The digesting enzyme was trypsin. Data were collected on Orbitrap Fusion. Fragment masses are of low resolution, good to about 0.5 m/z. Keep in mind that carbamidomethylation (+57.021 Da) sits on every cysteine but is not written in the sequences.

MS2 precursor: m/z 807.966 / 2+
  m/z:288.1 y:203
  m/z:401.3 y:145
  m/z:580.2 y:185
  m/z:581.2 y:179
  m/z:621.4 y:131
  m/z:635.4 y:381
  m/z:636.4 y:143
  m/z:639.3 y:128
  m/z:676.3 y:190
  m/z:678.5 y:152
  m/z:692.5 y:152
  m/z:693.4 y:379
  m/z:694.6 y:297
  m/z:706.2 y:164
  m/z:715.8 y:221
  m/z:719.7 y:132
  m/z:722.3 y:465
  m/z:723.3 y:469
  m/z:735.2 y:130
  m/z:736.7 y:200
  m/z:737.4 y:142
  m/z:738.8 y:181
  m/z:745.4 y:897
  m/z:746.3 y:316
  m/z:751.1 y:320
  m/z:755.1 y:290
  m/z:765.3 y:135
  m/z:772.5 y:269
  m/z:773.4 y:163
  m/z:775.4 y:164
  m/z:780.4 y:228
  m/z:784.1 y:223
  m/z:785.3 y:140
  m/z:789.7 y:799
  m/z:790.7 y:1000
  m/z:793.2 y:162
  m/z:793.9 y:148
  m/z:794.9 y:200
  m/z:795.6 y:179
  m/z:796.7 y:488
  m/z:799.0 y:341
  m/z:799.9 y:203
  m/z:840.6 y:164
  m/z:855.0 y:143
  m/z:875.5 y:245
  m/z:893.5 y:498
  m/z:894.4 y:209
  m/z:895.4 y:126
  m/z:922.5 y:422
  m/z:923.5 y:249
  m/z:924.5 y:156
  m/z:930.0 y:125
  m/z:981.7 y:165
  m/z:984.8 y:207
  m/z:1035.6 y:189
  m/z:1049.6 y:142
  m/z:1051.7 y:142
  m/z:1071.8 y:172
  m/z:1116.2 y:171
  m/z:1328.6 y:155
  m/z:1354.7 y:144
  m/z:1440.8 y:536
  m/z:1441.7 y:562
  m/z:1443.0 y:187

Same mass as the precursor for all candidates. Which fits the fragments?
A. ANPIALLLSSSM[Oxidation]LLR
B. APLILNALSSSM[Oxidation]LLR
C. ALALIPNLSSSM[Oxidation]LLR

It's A: ANPIALLLSSSM[Oxidation]LLR.

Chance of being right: 0.98
Peak labels: {"288.1": "y2", "401.3": "y3", "580.2": "b6", "635.4": "y5", "636.4": "y5 13C", "676.3": "b7-NH3", "693.4": "b7", "722.3": "y6", "772.5": "y14++", "799.0": "precursor-H2O++", "875.5": "b9-H2O", "893.5": "b9", "894.4": "b9 13C", "922.5": "y8", "923.5": "y8 13C", "1035.6": "y9", "1049.6": "b11-H2O", "1440.8": "b14", "1441.7": "b14 13C"}